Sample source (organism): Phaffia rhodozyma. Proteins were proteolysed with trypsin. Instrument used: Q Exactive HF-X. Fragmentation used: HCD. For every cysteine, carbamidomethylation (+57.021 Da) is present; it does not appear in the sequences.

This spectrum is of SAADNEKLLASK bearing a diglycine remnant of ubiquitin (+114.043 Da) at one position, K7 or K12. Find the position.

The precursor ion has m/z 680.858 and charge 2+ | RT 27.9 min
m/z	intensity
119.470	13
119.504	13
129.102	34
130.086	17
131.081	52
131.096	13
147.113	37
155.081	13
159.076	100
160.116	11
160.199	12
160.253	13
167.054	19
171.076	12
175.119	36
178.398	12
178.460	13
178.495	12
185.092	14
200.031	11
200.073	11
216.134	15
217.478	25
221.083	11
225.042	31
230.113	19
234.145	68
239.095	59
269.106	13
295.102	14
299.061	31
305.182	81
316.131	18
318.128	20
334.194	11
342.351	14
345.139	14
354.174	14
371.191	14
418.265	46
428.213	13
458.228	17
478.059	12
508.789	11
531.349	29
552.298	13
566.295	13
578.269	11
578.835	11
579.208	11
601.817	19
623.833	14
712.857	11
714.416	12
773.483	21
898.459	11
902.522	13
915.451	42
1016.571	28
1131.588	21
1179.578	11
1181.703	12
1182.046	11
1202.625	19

The site that agrees with y2 at 234.145, y3 at 305.182 and y4 at 418.265 is K7 and not K12. The modification resides on K7; written in full, SAADNEK[GG]LLASK.

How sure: 99%
Fragment matches:
* 147.11 = y1
* 234.15 = y2
* 305.18 = y3
* 418.27 = y4
* 531.35 = y5
* 773.48 = y6
* 902.52 = y7
* 1016.57 = y8
* 508.79 = y8^2+
* 1131.59 = y9
* 566.30 = y9^2+
* 1202.63 = y10
* 601.82 = y10^2+
* 159.08 = b2
* 230.11 = b3
* 345.14 = b4
* 129.10 = y1-18
* 130.09 = y1-17
* 216.13 = y2-18
* 131.08 = a2